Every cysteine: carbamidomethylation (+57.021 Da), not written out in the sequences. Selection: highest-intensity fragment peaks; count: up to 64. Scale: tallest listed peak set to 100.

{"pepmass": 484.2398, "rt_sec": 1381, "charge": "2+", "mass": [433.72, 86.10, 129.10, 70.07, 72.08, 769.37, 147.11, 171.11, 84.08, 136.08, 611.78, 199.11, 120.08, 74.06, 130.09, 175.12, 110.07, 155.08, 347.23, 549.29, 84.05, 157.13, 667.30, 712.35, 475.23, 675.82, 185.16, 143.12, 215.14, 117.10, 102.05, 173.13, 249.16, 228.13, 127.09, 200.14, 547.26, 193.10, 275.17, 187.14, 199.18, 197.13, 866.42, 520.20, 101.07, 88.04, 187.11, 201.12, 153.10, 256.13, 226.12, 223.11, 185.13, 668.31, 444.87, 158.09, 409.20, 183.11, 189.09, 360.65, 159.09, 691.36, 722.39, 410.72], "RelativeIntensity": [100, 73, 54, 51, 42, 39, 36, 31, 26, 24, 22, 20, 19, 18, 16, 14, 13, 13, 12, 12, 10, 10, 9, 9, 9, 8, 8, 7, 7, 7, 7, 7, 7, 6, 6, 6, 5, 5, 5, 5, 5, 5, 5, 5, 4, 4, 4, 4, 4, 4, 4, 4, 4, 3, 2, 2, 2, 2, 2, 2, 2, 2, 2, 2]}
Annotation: {"y1 +K": 147.11, "y3 +SL": 347.23, "y5 +SD": 549.29, "y6 +Y": 712.35, "y7 +G": 769.37, "y8 +P": 866.42, "y8++": 433.72, "b2 +TP": 199.11, "b3 +G": 256.13, "y1-H2O": 129.10, "y1-NH3": 130.09, "a1": 74.06, "a2": 171.11, "a3": 228.13, "parent-H2O++": 475.23, "int. PG-CO": 127.09, "int. PG": 155.08, "int. SL-CO": 173.13, "int. SL-H2O": 183.11, "int. SL": 201.12, "int. PGYSD": 520.20, "P immonium": 70.07, "K-NH3 immonium": 84.08, "L/I immonium": 86.10, "D immonium": 88.04, "Y immonium": 136.08}
ID: TPGYSDSLK (99%)
Modified residues: none
Chemical formula: C42H66N10O16
Calculated monoisotopic mass: 966.4658 Da
Error: -0.8 ppm
Explained intensity: 68%
Bonds covered: 6 of 8
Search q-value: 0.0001
Measured neutral mass: 966.465 Da
Stretches of unproven order: S5-D6, S7-L8

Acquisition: Digestion of the proteins employed trypsin.